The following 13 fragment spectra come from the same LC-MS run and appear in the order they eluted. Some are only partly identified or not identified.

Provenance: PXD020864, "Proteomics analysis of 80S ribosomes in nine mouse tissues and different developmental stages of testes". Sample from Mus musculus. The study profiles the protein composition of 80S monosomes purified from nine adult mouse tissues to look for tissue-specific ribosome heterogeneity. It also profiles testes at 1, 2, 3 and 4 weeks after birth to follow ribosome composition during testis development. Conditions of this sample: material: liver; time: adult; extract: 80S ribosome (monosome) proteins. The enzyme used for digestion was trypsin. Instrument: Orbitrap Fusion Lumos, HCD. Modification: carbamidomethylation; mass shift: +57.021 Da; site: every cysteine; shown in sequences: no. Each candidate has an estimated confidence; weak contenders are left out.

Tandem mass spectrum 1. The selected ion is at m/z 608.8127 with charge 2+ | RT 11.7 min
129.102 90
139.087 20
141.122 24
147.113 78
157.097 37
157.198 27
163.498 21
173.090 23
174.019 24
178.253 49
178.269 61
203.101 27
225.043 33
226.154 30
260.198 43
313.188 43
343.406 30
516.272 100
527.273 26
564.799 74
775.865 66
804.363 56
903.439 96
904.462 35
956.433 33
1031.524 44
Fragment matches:
m/z 129.102: y(1)-18
m/z 147.113: y(1)
m/z 157.097: a(2)
m/z 226.154: internal PK
m/z 260.198: y(2)
m/z 313.188: b(3)
m/z 516.272: y(9)^2+
m/z 564.799: y(10)^2+
m/z 804.363: y(7)
m/z 903.439: y(8)
m/z 956.433: b(9)
m/z 1031.524: y(9)
First choice: SPKVENDGELK as its M+1 isotope
Estimated confidence: confident
Alternatives: none
PTMs: none
Formula: C51H86N14O20
Measured neutral mass: 1215.611 Da (M+1 peak)

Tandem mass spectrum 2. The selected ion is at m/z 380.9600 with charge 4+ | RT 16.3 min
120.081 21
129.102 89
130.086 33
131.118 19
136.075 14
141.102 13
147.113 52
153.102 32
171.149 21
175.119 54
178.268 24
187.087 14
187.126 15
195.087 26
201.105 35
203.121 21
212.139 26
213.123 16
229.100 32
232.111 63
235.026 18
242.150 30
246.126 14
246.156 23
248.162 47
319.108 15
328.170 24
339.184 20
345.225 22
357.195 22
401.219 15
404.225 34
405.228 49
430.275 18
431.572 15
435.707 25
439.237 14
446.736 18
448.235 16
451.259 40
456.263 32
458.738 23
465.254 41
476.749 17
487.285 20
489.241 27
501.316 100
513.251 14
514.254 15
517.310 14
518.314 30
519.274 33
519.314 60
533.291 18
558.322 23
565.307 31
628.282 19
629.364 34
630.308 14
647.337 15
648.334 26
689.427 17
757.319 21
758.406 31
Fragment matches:
m/z 129.102: y(1)-18
m/z 130.086: y(1)-17
m/z 147.113: y(1)
m/z 248.162: y(2)
m/z 328.170: internal PMV
m/z 339.184: b(3)-18
m/z 357.195: b(3)
m/z 401.219: internal MVLG
m/z 439.237: b(4)-17
m/z 446.736: b(8)^2+
m/z 448.235: y(9)^2+
m/z 456.263: b(4)
m/z 476.749: y(10)^2+
m/z 487.285: y(5)
m/z 533.291: y(11)^2+
m/z 558.322: y(6)
m/z 629.364: y(7)
m/z 648.334: y(13)^2+
m/z 758.406: y(8)
First choice: KPMVLGHEAAGT[-18.0106]VTK
Estimated confidence: leaning
Alternatives: KPMVLGHEAAGTVT[-18.0106]K (doubtful)
Measured neutral mass: 1519.811 Da

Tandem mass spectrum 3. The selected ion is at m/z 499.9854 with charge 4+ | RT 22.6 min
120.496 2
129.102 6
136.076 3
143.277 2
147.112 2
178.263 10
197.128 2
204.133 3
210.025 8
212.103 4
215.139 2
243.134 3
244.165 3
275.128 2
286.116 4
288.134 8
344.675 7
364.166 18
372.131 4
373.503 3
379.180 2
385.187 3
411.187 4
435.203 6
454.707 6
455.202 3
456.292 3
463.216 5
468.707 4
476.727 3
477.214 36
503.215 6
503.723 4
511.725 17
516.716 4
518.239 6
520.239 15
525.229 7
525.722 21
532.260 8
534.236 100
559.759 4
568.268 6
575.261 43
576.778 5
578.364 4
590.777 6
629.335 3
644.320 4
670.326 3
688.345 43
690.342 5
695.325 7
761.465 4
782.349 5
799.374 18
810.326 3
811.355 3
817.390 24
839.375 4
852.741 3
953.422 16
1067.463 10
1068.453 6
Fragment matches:
m/z 129.102: y(1)-18
m/z 136.076: imm. Y
m/z 147.112: y(1)
m/z 204.133: y(2)
m/z 212.103: internal GT[-18.0106]A
m/z 215.139: internal IE-28
m/z 243.134: internal IE
m/z 286.116: internal GNN
m/z 288.134: y(6)^2+
m/z 344.675: y(7)^2+
m/z 364.166: y(3)
m/z 372.131: internal GT[-18.0106]AC
m/z 411.187: b(8)-18^2+
m/z 435.203: y(4)
m/z 468.707: b(9)-17^2+
m/z 477.214: b(9)^2+
m/z 518.239: y(5)
m/z 525.229: b(10)-18^2+
m/z 525.722: b(10)-17^2+
m/z 532.260: b(5)
m/z 534.236: b(10)^2+
m/z 575.261: y(6)
m/z 590.777: b(11)^2+
m/z 670.326: y(7)-18
m/z 688.345: y(7)
m/z 695.325: b(6)
m/z 782.349: b(7)
m/z 799.374: y(8)-18
m/z 817.390: y(8)
m/z 839.375: b(8)
m/z 953.422: b(9)
m/z 1067.463: b(10)
First choice: TGVHHYSGNNIELGT[-18.0106]ACGK
Estimated confidence: fairly confident
Alternatives: none
PTMs: dehydration on T15
Formula: C84H129N27O28S
Mass error: -4.8 ppm
Measured neutral mass: 1995.912 Da

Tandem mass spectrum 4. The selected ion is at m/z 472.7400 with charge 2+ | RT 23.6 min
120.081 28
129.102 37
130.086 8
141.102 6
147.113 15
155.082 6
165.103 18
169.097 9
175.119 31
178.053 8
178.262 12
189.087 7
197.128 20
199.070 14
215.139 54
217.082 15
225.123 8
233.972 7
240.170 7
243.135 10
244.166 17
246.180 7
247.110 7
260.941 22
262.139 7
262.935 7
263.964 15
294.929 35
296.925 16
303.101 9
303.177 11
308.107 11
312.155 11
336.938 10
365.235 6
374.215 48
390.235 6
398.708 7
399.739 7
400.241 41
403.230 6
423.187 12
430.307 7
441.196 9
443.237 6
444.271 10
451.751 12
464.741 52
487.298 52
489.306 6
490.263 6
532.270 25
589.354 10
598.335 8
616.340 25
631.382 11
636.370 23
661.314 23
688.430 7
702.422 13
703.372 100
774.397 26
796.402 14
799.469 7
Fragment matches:
m/z 120.081: imm. F
m/z 129.102: y(1)-18
m/z 130.086: y(1)-17
m/z 147.113: y(1)
m/z 262.139: y(2)
m/z 308.107: b(2)
m/z 390.235: y(3)
m/z 398.708: y(6)^2+
m/z 489.306: y(4)
m/z 636.370: y(5)
m/z 796.402: y(6)
First choice: FCFVKDK as its M+1 isotope
Estimated confidence: fairly confident
Alternatives: none
PTMs: only the fixed ones
Formula: C44H66N10O11S
Measured neutral mass: 943.465 Da (M+1 peak)

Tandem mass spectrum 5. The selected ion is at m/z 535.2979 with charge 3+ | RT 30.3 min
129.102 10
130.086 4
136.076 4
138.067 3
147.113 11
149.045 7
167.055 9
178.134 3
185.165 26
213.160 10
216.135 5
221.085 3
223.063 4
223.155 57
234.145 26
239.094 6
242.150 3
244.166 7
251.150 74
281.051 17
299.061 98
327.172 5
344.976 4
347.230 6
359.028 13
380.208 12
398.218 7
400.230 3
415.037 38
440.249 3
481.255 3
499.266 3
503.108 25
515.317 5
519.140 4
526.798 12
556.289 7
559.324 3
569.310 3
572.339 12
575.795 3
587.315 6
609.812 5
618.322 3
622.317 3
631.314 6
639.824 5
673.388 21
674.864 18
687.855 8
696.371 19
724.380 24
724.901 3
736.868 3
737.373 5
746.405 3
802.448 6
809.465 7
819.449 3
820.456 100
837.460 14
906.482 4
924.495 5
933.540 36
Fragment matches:
m/z 129.102: y(1)-18
m/z 130.086: y(1)-17
m/z 136.076: imm. Y
m/z 147.113: y(1)
m/z 185.165: a(2)
m/z 213.160: b(2)
m/z 244.166: y(2)
m/z 575.795: y(9)^2+
m/z 622.317: y(5)
m/z 631.314: y(10)-17^2+
m/z 639.824: y(10)^2+
m/z 687.855: y(11)-17^2+
m/z 696.371: y(11)^2+
m/z 802.448: p^2+
First choice: LVIQDK[+43.0058]NKYNTPK
Estimated confidence: doubtful
Alternatives: LVIQDKNK[+43.0058]YNTPK (doubtful)
Measured neutral mass: 1602.872 Da

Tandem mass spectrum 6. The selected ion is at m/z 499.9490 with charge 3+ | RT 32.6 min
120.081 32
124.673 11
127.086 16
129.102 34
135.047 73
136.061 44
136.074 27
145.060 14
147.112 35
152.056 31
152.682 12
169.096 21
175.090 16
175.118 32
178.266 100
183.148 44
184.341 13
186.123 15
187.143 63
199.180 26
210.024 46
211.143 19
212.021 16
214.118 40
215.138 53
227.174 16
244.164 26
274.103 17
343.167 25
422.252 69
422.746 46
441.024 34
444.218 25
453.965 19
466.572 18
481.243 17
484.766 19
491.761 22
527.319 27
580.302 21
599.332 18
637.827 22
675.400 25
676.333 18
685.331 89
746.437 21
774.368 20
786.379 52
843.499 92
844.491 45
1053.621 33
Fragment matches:
m/z 129.102: y(1)-18
m/z 147.112: y(1)
m/z 186.123: a(2)
m/z 214.118: b(2)
m/z 422.252: y(8)^2+
m/z 527.319: y(10)^2+
m/z 675.400: y(6)
m/z 746.437: y(7)
m/z 843.499: y(8)
m/z 1053.621: y(10)
First choice: VNTEPLPAIEKTGK as its M+1 isotope
Estimated confidence: fairly confident
Alternatives: none
PTMs: none
Formula: C66H113N17O22
Measured neutral mass: 1496.825 Da (M+1 peak)

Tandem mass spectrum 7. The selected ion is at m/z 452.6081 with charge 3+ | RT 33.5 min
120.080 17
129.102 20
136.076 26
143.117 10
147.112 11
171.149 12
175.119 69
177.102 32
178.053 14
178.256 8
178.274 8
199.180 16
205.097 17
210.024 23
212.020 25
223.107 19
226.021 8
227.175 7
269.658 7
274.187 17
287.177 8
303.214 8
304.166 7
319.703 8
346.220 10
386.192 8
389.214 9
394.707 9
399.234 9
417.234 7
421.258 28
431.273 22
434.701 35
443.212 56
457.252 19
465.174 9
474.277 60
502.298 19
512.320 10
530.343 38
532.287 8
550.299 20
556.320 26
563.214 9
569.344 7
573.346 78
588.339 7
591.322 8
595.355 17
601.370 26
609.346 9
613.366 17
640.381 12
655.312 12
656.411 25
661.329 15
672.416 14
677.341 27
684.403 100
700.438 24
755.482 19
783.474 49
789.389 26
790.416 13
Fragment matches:
m/z 175.119: y(1)
m/z 287.177: y(4)^2+
m/z 346.220: y(2)
m/z 399.234: b(3)
m/z 457.252: y(3)-17
m/z 474.277: y(3)
m/z 512.320: b(4)
m/z 556.320: y(4)-17
m/z 573.346: y(4)
m/z 595.355: b(5)-18
m/z 613.366: b(5)
m/z 656.411: a(6)
m/z 672.416: y(5)
m/z 684.403: b(6)
m/z 755.482: a(7)
m/z 783.474: b(7)
First choice: IRELTAVVQK[+43.0058]R
Estimated confidence: fairly confident
Alternatives: none
PTMs: carbamylation on K10
Formula: C58H106N20O17
Mass error: -1.5 ppm
Measured neutral mass: 1354.802 Da

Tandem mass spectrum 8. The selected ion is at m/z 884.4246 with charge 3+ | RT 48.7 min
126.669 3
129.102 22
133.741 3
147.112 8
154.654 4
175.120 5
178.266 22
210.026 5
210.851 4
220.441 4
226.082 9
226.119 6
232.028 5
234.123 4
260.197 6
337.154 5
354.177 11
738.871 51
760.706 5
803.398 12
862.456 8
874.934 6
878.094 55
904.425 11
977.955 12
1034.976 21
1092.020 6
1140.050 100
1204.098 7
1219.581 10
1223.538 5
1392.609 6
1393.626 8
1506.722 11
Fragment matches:
m/z 175.120: y(1)
m/z 226.082: b(2)-18
m/z 226.119: b(4)-18^2+
m/z 354.177: b(3)-18
m/z 738.871: y(12)^2+
m/z 878.094: p-18^3+
m/z 904.425: y(15)^2+
m/z 977.955: y(16)^2+
m/z 1034.976: y(17)^2+
m/z 1140.050: y(19)^2+
m/z 1204.098: y(20)^2+
m/z 1219.581: y(10)
First choice: QDKPINFSEDTRPSPCYQLAQR as its M+1 isotope
Estimated confidence: fairly confident
Alternatives: none
PTMs: only the fixed ones
Formula: C113H176N34O38S
Measured neutral mass: 2650.252 Da (M+1 peak)

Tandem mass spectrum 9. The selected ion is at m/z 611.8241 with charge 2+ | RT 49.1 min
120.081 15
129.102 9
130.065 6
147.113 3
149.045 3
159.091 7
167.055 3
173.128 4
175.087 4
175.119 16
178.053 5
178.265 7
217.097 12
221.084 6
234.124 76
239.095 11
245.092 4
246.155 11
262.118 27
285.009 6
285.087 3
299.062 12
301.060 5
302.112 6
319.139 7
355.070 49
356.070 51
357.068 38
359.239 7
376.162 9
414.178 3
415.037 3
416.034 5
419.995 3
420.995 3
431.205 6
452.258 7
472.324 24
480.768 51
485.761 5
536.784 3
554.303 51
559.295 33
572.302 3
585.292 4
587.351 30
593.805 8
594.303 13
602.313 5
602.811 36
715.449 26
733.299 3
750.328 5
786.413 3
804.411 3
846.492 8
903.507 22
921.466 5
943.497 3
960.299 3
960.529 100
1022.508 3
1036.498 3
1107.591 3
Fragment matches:
m/z 120.081: imm. F
m/z 175.119: y(1)
m/z 234.124: a(2)
m/z 245.092: b(2)-17
m/z 246.155: y(2)
m/z 262.118: b(2)
m/z 302.112: b(3)-17
m/z 319.139: b(3)
m/z 359.239: y(3)
m/z 376.162: b(4)
m/z 452.258: y(8)^2+
m/z 472.324: y(4)
m/z 480.768: y(9)^2+
m/z 554.303: y(10)^2+
m/z 587.351: y(5)
m/z 602.313: p-18^2+
m/z 602.811: p-17^2+
m/z 715.449: y(6)
m/z 733.299: b(7)-17
m/z 750.328: b(7)
m/z 846.492: y(7)
m/z 903.507: y(8)
m/z 943.497: y(9)-17
m/z 960.529: y(9)
m/z 1107.591: y(10)
First choice: NFGGMKDLIAR as its M+1 isotope
Estimated confidence: confident
Alternatives: none
PTMs: none
Formula: C53H88N16O15S
Measured neutral mass: 1221.634 Da (M+1 peak)

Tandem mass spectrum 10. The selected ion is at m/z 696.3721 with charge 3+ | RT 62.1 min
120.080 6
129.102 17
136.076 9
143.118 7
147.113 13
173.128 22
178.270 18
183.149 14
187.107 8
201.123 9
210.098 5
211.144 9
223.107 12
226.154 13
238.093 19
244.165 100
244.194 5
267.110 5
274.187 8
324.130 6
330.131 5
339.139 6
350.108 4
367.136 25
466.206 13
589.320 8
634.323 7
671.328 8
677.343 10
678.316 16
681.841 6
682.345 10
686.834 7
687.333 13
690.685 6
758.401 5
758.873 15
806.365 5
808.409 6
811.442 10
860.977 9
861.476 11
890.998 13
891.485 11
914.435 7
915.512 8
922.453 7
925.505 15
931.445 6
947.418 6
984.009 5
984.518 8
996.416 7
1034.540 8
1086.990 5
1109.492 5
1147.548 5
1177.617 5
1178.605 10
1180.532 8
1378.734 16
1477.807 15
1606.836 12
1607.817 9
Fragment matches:
m/z 129.102: y(1)-18
m/z 136.076: imm. Y
m/z 147.113: y(1)
m/z 210.098: a(2)
m/z 226.154: y(2)-18
m/z 238.093: b(2)
m/z 244.165: y(2)
m/z 339.139: a(3)
m/z 367.136: b(3)
m/z 466.206: b(4)
m/z 677.343: b(12)^2+
m/z 690.685: p-17^3+
m/z 758.873: b(13)^2+
m/z 808.409: b(14)^2+
m/z 811.442: y(14)^2+
m/z 860.977: y(15)^2+
m/z 861.476: y(15)^2+ M+1
m/z 922.453: b(16)^2+
m/z 925.505: y(16)^2+
First choice: [+43.0058]-GHEVTVLRPSAYYVLDPK
Estimated confidence: doubtful
Alternatives: none
Measured neutral mass: 2086.094 Da

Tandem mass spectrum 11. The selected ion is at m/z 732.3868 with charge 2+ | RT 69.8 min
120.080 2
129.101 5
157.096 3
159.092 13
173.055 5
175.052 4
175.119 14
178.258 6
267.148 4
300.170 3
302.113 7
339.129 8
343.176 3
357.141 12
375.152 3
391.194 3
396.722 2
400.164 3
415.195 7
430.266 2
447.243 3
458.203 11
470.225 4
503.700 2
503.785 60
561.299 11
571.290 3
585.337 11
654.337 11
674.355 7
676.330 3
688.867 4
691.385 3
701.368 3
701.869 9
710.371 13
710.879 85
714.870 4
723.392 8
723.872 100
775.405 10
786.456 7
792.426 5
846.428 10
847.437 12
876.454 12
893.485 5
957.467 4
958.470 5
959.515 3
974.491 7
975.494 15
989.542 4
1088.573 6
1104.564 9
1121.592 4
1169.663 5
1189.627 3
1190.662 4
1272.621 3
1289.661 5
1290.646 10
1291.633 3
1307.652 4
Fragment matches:
m/z 129.101: a(1)
m/z 157.096: b(1)
m/z 159.092: imm. W
m/z 175.119: y(1)
m/z 302.113: internal WD
m/z 343.176: b(2)
m/z 396.722: y(7)^2+
m/z 415.195: internal WDL
m/z 447.243: y(8)^2+
m/z 458.203: b(3)
m/z 503.785: y(9)^2+
m/z 561.299: y(10)^2+
m/z 571.290: b(4)
m/z 654.337: y(11)^2+
m/z 674.355: y(6)-17
m/z 691.385: y(6)
m/z 723.872: p-17^2+
m/z 775.405: y(7)-17
m/z 792.426: y(7)
m/z 876.454: y(8)-17
m/z 893.485: y(8)
m/z 989.542: y(9)-17
m/z 1104.564: y(10)-17
m/z 1121.592: y(10)
m/z 1272.621: b(11)-17
m/z 1289.661: b(11)
m/z 1290.646: y(11)-17
First choice: [+43.0058]-LWDLTTGTTTRR
Estimated confidence: fairly confident
Alternatives: none
PTMs: carbamylation on the N-terminus
Formula: C62H102N20O21
Mass error: +4.2 ppm
Measured neutral mass: 1462.759 Da

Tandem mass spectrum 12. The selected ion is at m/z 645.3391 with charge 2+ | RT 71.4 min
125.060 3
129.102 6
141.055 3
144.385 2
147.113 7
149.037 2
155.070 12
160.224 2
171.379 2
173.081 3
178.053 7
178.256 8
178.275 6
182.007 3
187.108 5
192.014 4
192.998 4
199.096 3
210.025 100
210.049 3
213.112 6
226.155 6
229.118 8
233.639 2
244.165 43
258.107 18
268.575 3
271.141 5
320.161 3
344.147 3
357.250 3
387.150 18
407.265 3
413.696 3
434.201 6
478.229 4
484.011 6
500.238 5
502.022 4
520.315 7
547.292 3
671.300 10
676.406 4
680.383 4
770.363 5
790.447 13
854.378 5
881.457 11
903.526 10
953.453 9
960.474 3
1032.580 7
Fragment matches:
m/z 129.102: y(1)-18
m/z 147.113: y(1)
m/z 226.155: y(2)-18
m/z 244.165: y(2)
m/z 258.107: b(2)
m/z 271.141: internal NGV
m/z 320.161: internal GVY
m/z 357.250: y(3)
m/z 387.150: b(3)
m/z 434.201: internal NGVY
m/z 500.238: b(4)
m/z 520.315: y(4)
m/z 671.300: b(6)
m/z 676.406: y(6)
m/z 770.363: b(7)
m/z 790.447: y(7)
m/z 903.526: y(8)
m/z 1032.580: y(9)
First choice: [+43.0058]-DVELNGVYIPK
Estimated confidence: fairly confident
Alternatives: none
PTMs: carbamylation on the N-terminus
Formula: C58H92N14O19
Mass error: -2.1 ppm
Measured neutral mass: 1288.664 Da

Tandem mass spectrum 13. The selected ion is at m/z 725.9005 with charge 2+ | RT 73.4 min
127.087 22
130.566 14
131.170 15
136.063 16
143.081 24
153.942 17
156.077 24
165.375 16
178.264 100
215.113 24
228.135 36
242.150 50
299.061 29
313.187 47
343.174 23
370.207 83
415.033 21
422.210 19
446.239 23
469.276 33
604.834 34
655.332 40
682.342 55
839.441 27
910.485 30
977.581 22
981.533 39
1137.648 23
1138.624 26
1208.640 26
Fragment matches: no ion series assigned
First choice: unassigned
Measured neutral mass: 1449.786 Da